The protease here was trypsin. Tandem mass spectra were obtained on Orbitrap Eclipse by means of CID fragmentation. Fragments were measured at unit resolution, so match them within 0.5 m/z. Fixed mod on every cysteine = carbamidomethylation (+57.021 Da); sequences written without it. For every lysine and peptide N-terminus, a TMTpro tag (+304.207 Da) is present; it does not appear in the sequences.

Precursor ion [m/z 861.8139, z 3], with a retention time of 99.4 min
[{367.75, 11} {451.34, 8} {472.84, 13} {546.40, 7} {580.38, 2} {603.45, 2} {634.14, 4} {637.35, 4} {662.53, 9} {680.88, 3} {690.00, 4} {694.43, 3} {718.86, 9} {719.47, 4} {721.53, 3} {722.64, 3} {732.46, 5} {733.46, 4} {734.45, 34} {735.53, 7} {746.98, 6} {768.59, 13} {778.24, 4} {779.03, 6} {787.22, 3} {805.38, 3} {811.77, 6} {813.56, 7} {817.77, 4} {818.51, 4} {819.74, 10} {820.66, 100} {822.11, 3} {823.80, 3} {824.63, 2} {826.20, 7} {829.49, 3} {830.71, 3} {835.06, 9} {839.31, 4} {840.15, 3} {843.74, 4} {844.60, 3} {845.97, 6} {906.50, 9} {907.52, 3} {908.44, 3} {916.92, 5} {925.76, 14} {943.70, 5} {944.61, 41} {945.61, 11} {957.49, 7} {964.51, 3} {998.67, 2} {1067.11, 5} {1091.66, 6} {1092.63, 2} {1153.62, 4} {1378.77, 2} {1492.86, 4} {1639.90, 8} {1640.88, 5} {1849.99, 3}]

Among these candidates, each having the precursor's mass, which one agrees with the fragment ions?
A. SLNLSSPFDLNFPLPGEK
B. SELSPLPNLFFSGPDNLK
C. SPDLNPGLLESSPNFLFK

A
The b and y ions that match come to 18 for A, 5 for B and 1 for C.

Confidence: 0.99
Assignments: 451.34 = y1 +K, 580.38 = y2 +E, 637.35 = y3 +G, 734.45 = y4 +P, 367.75 = y4++, 944.61 = y6 +PL, 472.84 = y6++, 1091.66 = y7 +F, 546.40 = y7++, 603.45 = y8++ +N, 732.46 = b4, 906.50 = b6 +SS, 1378.77 = b10, 690.00 = b10++, 1492.86 = b11 +N, 746.98 = b11++, 1639.90 = b12 +F, 820.66 = b12++, 1849.99 = b14 +PL, 925.76 = b14++, 1067.11 = b17++ +PGE, 829.49 = y5-H2O, 680.88 = b10-H2O++, 735.53 = y4 isotope, 907.52 = b6 isotope, 945.61 = y6 isotope, 1092.63 = y7 isotope, 1640.88 = b12 isotope